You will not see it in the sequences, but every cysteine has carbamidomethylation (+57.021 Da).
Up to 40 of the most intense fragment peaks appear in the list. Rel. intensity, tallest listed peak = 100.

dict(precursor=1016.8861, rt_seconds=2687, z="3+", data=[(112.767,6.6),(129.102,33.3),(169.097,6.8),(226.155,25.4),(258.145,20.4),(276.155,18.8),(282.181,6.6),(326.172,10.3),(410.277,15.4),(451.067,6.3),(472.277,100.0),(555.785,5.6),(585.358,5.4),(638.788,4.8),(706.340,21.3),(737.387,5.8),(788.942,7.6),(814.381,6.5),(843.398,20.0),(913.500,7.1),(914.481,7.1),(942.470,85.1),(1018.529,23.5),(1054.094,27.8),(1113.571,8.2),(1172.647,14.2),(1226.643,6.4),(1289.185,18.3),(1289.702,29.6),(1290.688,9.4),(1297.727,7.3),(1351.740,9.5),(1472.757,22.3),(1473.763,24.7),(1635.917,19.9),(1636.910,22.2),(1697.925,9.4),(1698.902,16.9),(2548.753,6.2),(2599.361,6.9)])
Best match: KGYEEVHVPALKPKPFGSEEQLLPVEK, 90%
Modifications: none
Calculated monoisotopic mass: 3047.6332 Da
Precursor error: +1.1 ppm
Intensity explained: 71%
Cleavages seen: 10 of 26
Neutral mass: 3047.636 Da
Residues whose order the peaks leave open: K1-V6, P9-A10, P13-K14, P15-L22, P24-V25, E26-K27
Ions assigned: 129.102 y1-H2O, 169.097 b2-NH3, 226.155 int KP, 258.145 y2-H2O, 276.155 y2, 282.181 int PAL, 326.172 int PVE, 410.277 int PALK, 472.277 y4, 555.785 b10²⁺, 585.358 y5, 706.340 b6, 788.942 b14²⁺, 843.398 b7, 913.500 y16²⁺, 942.470 b8, 1054.094 y19²⁺, 1289.185 b23²⁺, 1351.740 b12, 1472.757 y13, 1473.763 y13 iso1, 1697.925 y15

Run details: The sample was taken from Homo sapiens. enzyme=trypsin. Fragmentation method: HCD.